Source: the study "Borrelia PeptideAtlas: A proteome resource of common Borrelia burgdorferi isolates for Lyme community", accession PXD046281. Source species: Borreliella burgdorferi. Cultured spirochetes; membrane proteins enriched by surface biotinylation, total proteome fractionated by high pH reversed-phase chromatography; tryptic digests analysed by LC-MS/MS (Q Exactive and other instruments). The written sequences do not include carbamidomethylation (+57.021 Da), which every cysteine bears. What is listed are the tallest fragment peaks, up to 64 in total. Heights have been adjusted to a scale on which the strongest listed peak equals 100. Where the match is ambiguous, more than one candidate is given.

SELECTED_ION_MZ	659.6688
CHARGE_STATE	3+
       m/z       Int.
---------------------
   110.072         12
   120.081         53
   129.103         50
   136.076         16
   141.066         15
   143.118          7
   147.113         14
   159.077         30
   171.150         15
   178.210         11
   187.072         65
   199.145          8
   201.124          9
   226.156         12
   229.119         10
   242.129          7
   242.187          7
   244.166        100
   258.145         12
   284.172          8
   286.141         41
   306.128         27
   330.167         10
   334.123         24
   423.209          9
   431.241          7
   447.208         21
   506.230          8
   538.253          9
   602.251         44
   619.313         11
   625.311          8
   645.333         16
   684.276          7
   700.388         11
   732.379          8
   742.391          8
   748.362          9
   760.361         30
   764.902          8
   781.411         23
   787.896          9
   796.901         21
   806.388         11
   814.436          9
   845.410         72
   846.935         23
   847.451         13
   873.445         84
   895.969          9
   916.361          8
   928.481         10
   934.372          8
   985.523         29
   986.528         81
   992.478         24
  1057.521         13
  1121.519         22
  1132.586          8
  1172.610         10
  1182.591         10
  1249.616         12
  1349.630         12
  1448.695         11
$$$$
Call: GEVVETLKEFPELM(ox)DPK
Probability: 0.99
PTMs: oxidation on M14
Molecular formula: C88H141N19O30S
Theoretical neutral mass: 1975.9812 Da
Precursor mass error: +1.7 ppm
Explained intensity: 61%
Observed mass: 1975.985 Da
Order not shown by the fragments: G1-E2, T6-L7, M14-D15
Fragment ions: 120.08 -> F immonium, 129.10 -> y1-H2O, 147.11 -> y1, 159.08 -> a2, 171.15 -> internal VV-CO, 187.07 -> b2, 199.15 -> internal VV, 201.12 -> internal EV-CO, 226.16 -> y2-H2O, 229.12 -> internal EV, 242.19 -> internal LK, 244.17 -> y2, 258.15 -> a3, 286.14 -> b3, 330.17 -> internal VET, 423.21 -> y7++, 506.23 -> y4, 602.25 -> internal PELM(ox)D, 619.31 -> y5, 625.31 -> y10++, 700.39 -> y12-CH4SO++, 732.38 -> y12++, 748.36 -> y6, 764.90 -> y13-CH4SO++, 781.41 -> y7-CH4SO, 787.90 -> y13-H2O++, 796.90 -> y13++, 845.41 -> y7, 895.97 -> y15++, 928.48 -> y8-CH4SO, 985.52 -> b9, 992.48 -> y8, 1057.52 -> y9-CH4SO, 1121.52 -> y9, 1132.59 -> b10, 1249.62 -> y10